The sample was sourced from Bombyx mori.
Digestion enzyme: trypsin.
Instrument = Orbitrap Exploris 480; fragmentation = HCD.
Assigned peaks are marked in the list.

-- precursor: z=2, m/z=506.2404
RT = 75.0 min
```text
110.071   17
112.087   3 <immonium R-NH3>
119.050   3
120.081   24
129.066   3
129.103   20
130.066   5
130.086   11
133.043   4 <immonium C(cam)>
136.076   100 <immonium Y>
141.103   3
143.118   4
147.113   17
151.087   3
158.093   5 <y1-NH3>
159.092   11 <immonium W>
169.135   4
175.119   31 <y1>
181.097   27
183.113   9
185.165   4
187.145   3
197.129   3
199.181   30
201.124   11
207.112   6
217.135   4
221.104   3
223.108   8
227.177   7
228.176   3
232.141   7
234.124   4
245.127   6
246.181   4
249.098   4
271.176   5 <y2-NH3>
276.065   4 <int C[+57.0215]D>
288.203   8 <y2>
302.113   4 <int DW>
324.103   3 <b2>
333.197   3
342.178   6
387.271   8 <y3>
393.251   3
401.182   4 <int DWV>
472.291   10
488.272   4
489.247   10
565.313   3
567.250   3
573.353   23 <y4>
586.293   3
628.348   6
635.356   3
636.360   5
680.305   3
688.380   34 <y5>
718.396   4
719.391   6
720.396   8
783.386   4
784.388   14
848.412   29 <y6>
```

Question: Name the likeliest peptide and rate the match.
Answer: YC[+57.0215]DWVLR (99%)

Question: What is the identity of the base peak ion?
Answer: Assignment for m/z 136.076: immonium Y, i.e. the immonium ion of tyrosine.

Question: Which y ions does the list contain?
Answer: y1, y2, y3, y4, y5 and y6.